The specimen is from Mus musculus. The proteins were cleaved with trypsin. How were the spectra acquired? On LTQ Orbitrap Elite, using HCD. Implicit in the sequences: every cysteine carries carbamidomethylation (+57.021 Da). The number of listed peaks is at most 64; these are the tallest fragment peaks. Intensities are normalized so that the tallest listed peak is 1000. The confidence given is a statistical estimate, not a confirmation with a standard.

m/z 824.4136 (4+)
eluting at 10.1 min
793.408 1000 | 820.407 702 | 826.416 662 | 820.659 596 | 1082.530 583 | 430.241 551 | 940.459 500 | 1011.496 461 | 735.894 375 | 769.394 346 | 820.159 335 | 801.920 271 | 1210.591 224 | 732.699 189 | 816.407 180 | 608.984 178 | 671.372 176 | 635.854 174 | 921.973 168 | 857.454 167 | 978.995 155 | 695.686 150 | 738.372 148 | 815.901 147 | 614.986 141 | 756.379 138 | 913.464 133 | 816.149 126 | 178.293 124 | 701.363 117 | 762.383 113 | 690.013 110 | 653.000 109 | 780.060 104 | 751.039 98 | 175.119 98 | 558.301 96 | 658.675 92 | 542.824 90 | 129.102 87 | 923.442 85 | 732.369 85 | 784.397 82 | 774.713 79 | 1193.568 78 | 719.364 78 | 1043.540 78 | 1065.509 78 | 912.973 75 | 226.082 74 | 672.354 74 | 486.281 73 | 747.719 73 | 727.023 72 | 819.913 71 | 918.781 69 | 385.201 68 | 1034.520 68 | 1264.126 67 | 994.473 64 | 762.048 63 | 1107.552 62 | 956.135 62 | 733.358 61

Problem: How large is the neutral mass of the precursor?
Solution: Result 3293.625 Da; calc: (m/z − 1.00728) × 4.

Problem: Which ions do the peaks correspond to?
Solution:
175.12: y1+
430.24: y4+
558.30: y5+
769.39: y7+
385.20: y7++
826.42: y8+
940.46: y9+
1011.50: y10+
1082.53: y11+
1210.59: y12+
486.28: b10++
542.82: b11++
635.85: b13++
671.37: b14++
735.89: b15++
793.41: b16++
857.45: b17++
921.97: b18++
614.99: b18+++
979.00: b19++
653.00: b19+++
695.69: b20+++
738.37: b21+++
762.05: b22+++
994.47: y10-NH3+
1065.51: y11-NH3+
1193.57: y12-NH3+
784.40: b16-H2O++
912.97: b18-H2O++
913.46: b18-NH3++
1034.52: b20-NH3++
819.91: precursor-H2O++++
820.16: precursor-NH3++++
762.38: b22+++ isotope
820.41: precursor-NH3++++ isotope
820.66: precursor-NH3++++ 2nd isotope

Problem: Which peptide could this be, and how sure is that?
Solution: GPARPRPAPAIGEAEDKENQQAANGPNQPSAR
Reliability: very strong, 99%
Runners-up: none found

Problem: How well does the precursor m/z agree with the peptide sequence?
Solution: The expected m/z is 824.4135, making the error +0.1 ppm.

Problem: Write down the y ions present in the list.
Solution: y1, y4, y5, y7, y8, y9, y10, y11 and y12.

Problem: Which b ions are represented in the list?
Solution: b10, b11, b13, b14, b15, b16, b17, b18, b19, b20, b21 and b22.